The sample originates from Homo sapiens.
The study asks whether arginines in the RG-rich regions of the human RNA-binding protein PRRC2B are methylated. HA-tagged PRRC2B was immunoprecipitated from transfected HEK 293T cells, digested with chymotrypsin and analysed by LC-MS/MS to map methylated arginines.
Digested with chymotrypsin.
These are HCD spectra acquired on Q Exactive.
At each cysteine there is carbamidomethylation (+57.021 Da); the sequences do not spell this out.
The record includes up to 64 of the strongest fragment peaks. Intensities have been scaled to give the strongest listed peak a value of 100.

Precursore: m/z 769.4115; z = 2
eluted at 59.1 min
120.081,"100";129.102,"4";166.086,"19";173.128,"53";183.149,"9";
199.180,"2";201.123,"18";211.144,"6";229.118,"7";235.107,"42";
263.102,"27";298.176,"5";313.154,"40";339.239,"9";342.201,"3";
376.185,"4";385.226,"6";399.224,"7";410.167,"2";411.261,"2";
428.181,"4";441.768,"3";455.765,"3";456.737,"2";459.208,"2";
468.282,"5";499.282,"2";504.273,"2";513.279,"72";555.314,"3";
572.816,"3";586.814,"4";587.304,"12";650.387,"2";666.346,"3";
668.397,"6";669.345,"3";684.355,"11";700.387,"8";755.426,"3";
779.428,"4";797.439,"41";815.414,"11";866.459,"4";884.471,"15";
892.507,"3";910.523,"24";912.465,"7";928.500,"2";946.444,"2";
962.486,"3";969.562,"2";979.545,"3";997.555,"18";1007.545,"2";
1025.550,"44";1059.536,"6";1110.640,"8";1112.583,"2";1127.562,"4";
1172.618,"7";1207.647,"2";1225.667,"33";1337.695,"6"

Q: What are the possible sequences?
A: SLPIKESEIIDFF
Assignment confidence: 0.99

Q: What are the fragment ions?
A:
- 120.081: imm(F)
- 166.086: y1
- 173.128: a2
- 183.149: int(LP-28)
- 201.123: b2
- 211.144: int(LP)
- 229.118: int(ID)
- 235.107: int(DF-28)
- 263.102: int(DF)
- 298.176: b3
- 313.154: y2
- 339.239: int(PIK)
- 342.201: int(IID)
- 376.185: int(IDF)
- 410.167: y3-18
- 411.261: b4
- 428.181: y3
- 459.208: int(ESEI)
- 468.282: int(PIKE)
- 499.282: b9^2
- 555.314: int(PIKES)
- 650.387: b6-18
- 668.397: b6
- 684.355: int(PIKESE)
- 755.426: b7
- 866.459: b8-18
- 884.471: b8
- 969.562: a9
- 979.545: b9-18
- 997.555: b9
- 1110.640: b10
- 1127.562: y9
- 1207.647: b11-18
- 1225.667: b11
- 1337.695: y11

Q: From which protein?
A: Small ribosomal subunit protein uS5 (RPS2, P15880), residues 85 to 97.

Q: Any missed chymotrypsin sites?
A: 1, on the C-terminal side of F12.

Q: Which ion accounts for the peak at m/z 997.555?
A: The peak at m/z 997.555 is b9: the first 9 residues (SLPIKESEI), charge 1+.

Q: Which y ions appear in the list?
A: y1, y2, y3, y9 and y11.